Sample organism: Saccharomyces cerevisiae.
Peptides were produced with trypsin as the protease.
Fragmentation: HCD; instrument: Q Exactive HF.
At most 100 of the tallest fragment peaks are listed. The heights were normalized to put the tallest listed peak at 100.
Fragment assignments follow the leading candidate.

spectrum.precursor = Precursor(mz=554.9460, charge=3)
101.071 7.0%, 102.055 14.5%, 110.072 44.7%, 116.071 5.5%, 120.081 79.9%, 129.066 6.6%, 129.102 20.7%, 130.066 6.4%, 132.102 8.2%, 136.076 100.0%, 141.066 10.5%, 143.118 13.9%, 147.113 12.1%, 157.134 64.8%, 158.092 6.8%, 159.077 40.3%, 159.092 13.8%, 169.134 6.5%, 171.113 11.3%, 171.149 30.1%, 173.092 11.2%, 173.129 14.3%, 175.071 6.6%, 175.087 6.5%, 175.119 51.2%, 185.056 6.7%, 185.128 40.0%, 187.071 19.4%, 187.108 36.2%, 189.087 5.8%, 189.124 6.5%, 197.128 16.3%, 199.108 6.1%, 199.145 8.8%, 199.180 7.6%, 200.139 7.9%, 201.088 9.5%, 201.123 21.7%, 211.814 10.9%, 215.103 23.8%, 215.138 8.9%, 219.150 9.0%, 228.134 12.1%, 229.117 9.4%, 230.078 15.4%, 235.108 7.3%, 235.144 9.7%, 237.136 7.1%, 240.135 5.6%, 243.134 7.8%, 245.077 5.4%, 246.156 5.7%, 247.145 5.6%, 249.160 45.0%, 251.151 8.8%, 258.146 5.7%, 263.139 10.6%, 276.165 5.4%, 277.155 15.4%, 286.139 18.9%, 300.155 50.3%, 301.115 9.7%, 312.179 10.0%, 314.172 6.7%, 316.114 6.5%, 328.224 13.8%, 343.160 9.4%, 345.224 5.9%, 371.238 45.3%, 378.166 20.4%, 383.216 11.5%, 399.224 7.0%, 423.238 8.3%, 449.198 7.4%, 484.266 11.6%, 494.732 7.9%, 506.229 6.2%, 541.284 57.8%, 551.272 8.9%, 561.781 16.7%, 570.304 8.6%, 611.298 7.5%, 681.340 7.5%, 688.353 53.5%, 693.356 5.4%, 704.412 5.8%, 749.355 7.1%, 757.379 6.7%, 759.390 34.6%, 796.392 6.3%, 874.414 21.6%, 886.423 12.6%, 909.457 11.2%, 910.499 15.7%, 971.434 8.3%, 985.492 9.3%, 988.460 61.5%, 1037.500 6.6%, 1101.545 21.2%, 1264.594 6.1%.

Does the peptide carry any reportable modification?
No, nothing to report.

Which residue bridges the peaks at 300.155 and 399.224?
The match is valine (V): gap 99.069, residue mass 99.068.

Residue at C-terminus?
R, that is, arginine.

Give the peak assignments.
175.119 is y1+ +R, 312.179 is y2+ +H, 383.216 is y3+ +A, 484.266 is y4+ +T, 541.284 is y5+ +G, 688.353 is y6+ +F, 759.390 is y7+ +A, 874.414 is y8+ +D, 988.460 is y9+ +N, 494.732 is y9++, 1101.545 is y10+ +I, 551.272 is y10++, 185.128 is b2+ +LA, 300.155 is b3+ +D, 399.224 is b4+ +V, 158.092 is y1-NH3+, 971.434 is y9-NH3+, 886.423 is b8-H2O+, 157.134 is a2+, 141.066 is int(GT-H2O), 159.077 is int(GT), 173.092 is int(TA), 187.071 is int(AD), 187.108 is int(DV-CO), 200.139 is int(IN-CO), 215.103 is int(DV), 228.134 is int(IN), 230.078 is int(ND), 235.144 is int(VY-CO), 249.160 is int(YI-CO), 263.139 is int(VY), 277.155 is int(YI), 286.139 is int(ADV), 301.115 is int(NDA), 343.160 is int(IND), 378.166 is int(DVY), 506.229 is int(YIND), 110.072 is immonium H, 120.081 is immonium F, 136.076 is immonium Y

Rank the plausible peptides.
LADVYINDAFGTAHR
Confidence: very high

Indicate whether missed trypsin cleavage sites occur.
No missed sites.

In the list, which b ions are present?
b2, b3 and b4.

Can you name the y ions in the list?
y1, y2, y3, y4, y5, y6, y7, y8, y9 and y10.